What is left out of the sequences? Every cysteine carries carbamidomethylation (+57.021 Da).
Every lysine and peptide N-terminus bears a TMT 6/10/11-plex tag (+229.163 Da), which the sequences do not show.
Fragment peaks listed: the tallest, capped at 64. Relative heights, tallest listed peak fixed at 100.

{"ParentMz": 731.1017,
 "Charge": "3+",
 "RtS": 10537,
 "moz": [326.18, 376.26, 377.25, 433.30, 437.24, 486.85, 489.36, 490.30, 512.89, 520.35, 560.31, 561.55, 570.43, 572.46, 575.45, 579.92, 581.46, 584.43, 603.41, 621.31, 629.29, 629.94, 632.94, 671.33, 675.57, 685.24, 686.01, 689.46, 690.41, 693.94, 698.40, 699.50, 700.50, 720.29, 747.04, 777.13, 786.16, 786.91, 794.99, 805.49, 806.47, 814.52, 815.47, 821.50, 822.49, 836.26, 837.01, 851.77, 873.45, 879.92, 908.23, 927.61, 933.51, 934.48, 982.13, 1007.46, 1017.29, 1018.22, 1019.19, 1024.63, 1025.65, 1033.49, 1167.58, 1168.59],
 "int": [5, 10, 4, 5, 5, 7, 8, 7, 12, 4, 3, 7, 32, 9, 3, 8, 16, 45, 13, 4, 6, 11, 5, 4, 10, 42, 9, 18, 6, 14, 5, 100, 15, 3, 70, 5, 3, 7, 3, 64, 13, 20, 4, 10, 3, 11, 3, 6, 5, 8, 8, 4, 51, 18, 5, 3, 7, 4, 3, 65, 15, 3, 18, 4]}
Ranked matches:
- FLISDQPHPIDPLLK: 0.99
Modified residues: only the fixed ones
Formula: C98[13C]8H169N21[15N]2O26
Theoretical neutral mass: 2190.2818 Da
Bond coverage: 11 of 14
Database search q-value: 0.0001
Source protein: Cullin-associated NEDD8-dissociated protein 2 (CAND2, O75155)
Residues: 996-1010
Taxon: Homo sapiens
Observed mass: 2190.283 Da
Residues the ladder does not order: S4-D5, P12-L13
Annotated peaks: 699.50 y4 | 747.04 b11++ | 1024.63 y7 | 805.49 b5 | 933.51 b6 | 584.43 b8++ or y3-H2O | 814.52 y5 | 1167.58 b8 | 689.46 b10++ | 934.48 b6 13C | 581.46 y8++ | 700.50 y4 13C | 1025.65 y7 13C | 693.94 y10++ | 603.41 b3 | 806.47 b5 13C | 512.89 y7++ | 629.94 y9++ | 376.26 y1 | 572.46 y8-H2O++ | 908.23 y14++ | 489.36 y2 | 632.94 b9++ | 927.61 y6 | 1168.59 b8 13C | 815.47 y5 13C | 794.99 y12++

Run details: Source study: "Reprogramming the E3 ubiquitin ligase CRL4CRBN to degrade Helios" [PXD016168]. Organism of origin: Homo sapiens. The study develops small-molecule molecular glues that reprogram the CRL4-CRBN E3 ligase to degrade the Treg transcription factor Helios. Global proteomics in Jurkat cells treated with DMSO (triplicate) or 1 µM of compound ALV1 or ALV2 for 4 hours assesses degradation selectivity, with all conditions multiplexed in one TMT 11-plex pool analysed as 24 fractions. Recorded for this sample: run type: fraction series; strain: Jurkat; material: cells; health: T-cell acute lymphoblastic leukemia cell line; time: 4 hours; tmt channels: vehicle (DMSO) x3, ALV1 1 µM, ALV2 1 µM; fraction: 6. Cleaved with trypsin. The measurements used Orbitrap Fusion Lumos as the mass spectrometer and CID for fragmentation. Expect fragment mass errors of up to 0.5 m/z.